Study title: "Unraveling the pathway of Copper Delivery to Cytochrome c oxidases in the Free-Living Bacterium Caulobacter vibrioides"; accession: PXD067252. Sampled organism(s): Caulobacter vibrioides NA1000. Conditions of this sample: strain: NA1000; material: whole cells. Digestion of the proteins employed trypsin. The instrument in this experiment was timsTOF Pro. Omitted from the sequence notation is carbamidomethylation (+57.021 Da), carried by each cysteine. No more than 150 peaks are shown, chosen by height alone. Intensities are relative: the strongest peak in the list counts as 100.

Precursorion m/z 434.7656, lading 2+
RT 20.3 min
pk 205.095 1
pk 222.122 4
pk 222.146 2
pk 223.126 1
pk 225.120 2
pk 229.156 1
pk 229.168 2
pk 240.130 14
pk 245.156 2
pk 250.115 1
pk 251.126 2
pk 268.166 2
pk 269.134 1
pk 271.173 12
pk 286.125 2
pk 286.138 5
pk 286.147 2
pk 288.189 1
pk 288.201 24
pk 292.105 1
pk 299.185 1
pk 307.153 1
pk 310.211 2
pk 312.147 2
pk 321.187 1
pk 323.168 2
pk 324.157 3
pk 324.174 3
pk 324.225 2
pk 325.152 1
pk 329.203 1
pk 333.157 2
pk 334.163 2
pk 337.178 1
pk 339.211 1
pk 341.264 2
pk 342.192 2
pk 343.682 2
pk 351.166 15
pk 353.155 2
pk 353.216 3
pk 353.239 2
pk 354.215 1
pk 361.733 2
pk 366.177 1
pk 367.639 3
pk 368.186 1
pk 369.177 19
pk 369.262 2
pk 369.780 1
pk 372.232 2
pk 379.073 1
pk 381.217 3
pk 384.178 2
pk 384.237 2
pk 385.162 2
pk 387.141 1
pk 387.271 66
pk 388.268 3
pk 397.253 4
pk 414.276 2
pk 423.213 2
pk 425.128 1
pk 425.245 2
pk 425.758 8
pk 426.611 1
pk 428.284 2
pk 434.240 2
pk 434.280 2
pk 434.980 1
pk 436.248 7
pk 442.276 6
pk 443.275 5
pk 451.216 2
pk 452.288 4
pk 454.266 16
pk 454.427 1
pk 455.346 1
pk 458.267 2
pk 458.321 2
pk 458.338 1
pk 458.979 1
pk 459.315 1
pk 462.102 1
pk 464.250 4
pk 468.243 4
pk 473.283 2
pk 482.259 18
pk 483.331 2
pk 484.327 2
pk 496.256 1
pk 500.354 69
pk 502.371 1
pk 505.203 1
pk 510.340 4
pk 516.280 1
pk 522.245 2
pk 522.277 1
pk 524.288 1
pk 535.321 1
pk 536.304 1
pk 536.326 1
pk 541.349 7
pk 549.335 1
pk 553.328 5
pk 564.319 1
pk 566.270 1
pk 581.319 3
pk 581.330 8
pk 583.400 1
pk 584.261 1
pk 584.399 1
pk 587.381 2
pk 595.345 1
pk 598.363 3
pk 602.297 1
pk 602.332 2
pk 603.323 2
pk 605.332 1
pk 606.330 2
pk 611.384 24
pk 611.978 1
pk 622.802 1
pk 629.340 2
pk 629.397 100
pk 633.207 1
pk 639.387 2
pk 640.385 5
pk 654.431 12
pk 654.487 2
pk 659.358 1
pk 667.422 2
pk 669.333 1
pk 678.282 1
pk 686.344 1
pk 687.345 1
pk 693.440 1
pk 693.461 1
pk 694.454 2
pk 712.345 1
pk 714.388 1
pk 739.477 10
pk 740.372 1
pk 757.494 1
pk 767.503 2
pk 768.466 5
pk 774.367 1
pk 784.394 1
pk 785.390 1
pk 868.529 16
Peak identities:
ion	m/z
b2-H2O	222.12
b2-H2O iso1	223.13
b2	240.13
y2-NH3	271.17
y2	288.20
b3-H2O	351.17
b3	369.18
y3-H2O	369.26
y3	387.27
parent-H2O 2+	425.76
a4	454.27
b4-H2O	464.25
b4	482.26
y4-NH3	483.33
y4	500.35
b5	581.33
y5-H2O	611.38
y5	629.40
y6-H2O	739.48
y6	757.49
parent	868.53
Possible identities:
- (pyro)-EKELVLR 0.45
Observed mass: 867.517 Da